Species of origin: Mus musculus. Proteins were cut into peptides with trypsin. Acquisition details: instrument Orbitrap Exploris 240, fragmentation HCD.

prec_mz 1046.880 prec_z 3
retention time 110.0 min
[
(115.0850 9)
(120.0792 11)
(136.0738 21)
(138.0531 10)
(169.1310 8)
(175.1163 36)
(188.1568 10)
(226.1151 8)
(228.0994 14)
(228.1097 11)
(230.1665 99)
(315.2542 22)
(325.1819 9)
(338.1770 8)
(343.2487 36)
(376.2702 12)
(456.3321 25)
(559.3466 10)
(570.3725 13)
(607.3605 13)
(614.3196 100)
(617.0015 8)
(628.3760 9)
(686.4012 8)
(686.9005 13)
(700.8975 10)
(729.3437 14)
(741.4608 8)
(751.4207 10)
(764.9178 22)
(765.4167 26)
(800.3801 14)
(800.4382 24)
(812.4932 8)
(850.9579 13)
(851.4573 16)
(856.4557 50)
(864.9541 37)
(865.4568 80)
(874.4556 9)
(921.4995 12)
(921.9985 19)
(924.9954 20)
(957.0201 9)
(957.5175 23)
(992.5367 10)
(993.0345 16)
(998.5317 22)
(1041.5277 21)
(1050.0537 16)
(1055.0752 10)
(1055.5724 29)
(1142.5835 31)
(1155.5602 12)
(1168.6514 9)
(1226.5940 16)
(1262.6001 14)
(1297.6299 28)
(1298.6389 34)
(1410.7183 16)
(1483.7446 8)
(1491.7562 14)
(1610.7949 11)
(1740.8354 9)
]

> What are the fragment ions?
175.12 -> y1, 338.18 -> y2, 614.32 -> y4, 729.34 -> y5, 800.38 -> y6, 1041.53 -> y8, 1155.56 -> y9, 1226.59 -> y10, 1297.63 -> y11, 1410.72 -> y12, 1610.79 -> y14, 343.25 -> b1, 456.33 -> b2, 570.37 -> b3, 856.46 -> b6, 607.36 -> b7 2+, 764.92 -> b9 2+, 800.44 -> b10 2+, 864.95 -> b11 2+, 921.50 -> b12 2+, 957.02 -> b13 2+, 992.54 -> b14 2+, 315.25 -> a1, 136.07 -> Imm-Y, 230.17 -> whole tag, 765.42 -> b9 2+ 13C, 922.00 -> b12 2+ 13C, 993.03 -> b14 2+ 13C, 1298.64 -> y11 13C

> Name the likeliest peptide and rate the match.
[TMT6plex]-LLNNGDK[TMT6plex]WEAEIAANIQADYLYR, probability 0.99

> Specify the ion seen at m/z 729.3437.
m/z 729.3437 is labelled y5, which refers to the last 5 residues (DYLYR), charge 1+.